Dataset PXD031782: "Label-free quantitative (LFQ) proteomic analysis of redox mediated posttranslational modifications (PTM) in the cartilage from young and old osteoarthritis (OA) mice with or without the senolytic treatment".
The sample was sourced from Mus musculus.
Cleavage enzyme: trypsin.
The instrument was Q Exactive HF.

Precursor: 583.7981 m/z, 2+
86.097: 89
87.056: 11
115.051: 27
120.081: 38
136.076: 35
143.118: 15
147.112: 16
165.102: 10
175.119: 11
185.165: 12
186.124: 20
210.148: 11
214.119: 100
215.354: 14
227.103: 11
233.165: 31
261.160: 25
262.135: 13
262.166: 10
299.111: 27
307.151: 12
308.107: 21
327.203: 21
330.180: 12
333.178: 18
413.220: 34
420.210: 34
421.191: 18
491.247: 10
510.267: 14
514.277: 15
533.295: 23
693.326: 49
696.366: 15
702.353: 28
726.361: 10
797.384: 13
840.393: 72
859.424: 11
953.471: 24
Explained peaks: 147.112 [y1] | 333.178 [y3] | 420.210 [y4] | 533.295 [y5] | 693.326 [y6] | 840.393 [y7] | 953.471 [y8] | 115.051 [b1] | 214.119 [b2] | 327.203 [b3] | 87.056 [a1] | 186.124 [a2] | 233.165 [int(IF-CO)] | 261.160 [int(IF)] | 308.107 [int(FC[Carbamidomethyl])] | 421.191 [int(IFC[Carbamidomethyl])] | 86.097 [L/I immonium] | 120.081 [F immonium]
Call: [Carbamyl]-AVIFC[Carbamidomethyl]LSADK
Conf.: very likely, 85%
Modifications: carbamylation on the N-terminus and carbamidomethylation on C5; Molecular formula: C51H83N13O16S; Precursor mass error: +1.3 ppm; Bonds covered: 8 of 9; Protein: Destrin (Dstn, Q9R0P5); Residues: 35-44; Protein's organism: Mus musculus